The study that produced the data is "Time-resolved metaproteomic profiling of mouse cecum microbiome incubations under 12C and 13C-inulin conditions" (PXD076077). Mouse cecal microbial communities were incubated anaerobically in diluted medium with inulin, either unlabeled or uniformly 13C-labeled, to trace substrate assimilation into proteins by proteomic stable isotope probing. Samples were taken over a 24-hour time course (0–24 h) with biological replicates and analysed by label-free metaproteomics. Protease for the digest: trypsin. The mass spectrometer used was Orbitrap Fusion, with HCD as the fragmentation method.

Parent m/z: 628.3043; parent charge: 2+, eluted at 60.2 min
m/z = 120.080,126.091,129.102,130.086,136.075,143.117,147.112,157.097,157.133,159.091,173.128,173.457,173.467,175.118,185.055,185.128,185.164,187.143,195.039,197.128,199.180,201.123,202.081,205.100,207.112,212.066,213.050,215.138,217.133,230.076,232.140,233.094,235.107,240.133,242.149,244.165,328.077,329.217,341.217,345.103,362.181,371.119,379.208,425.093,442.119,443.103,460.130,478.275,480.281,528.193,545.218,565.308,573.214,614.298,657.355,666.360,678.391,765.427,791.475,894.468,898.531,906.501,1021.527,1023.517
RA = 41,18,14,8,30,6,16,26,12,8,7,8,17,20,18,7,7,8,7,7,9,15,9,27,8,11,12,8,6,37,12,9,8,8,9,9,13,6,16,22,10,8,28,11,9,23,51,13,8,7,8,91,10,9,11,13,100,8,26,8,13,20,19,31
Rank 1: TMEEVWGYLK (95%)
Chemical formula: C58H86N12O17S | Theoretical neutral mass: 1254.5955 Da | Matched intensity: 17% | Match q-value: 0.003 | Neutral mass: 1254.594 Da | Peptide ends: one end was not made by the enzyme | Order taken from the database: T1-M2, G7-L9
Identified fragments: 147.112 -> y1, 480.281 -> y4, 666.360 -> y5, 765.427 -> y6, 894.468 -> y7, 1023.517 -> y8, 233.094 -> b2, 129.102 -> y1-H2O, 130.086 -> y1-NH3, 205.100 -> a2, 136.075 -> immonium Y, 159.091 -> immonium W